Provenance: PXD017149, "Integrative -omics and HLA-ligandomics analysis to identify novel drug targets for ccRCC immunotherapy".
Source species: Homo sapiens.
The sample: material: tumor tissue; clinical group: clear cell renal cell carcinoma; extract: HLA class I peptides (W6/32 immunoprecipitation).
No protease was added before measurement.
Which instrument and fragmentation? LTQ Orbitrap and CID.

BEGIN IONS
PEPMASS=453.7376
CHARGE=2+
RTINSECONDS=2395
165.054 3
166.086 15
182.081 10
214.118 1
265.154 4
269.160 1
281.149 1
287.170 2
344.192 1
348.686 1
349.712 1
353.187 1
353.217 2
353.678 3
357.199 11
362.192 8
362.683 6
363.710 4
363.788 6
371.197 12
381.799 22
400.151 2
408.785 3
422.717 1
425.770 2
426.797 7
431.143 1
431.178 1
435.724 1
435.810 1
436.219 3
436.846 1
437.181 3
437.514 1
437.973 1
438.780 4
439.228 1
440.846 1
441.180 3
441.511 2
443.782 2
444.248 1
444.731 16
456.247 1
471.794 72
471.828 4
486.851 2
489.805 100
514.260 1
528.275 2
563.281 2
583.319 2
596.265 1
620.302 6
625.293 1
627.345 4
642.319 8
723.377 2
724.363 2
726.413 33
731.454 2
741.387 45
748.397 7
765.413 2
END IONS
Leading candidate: GTKGPSNVF
How sure: 0.99
Other candidates: nothing close
PTMs: none
Formula: C40H63N11O13
Calculated mass: 905.4607 Da
Error: -0.0 ppm
Matched intensity: 30%
Identified fragments:
741.387 → b8
444.731 → prec-H2O^2
166.086 → y1
371.197 → b8^2
362.192 → b8-H2O^2
642.319 → b7
748.397 → y7
362.683 → b8-NH3^2
620.302 → y6
265.154 → y2
723.377 → b8-H2O
724.363 → b8-NH3
287.170 → b3
528.275 → b6
563.281 → y5
344.192 → b4
625.293 → b7-NH3
269.160 → b3-H2O
Further peaks fit a co-eluting peptide: AAKGGELVY, charge 2, m/z 454.25; its peaks: y1 182.081, y2 281.149, b6 514.260, b7 627.345, b8 726.413, y7 765.413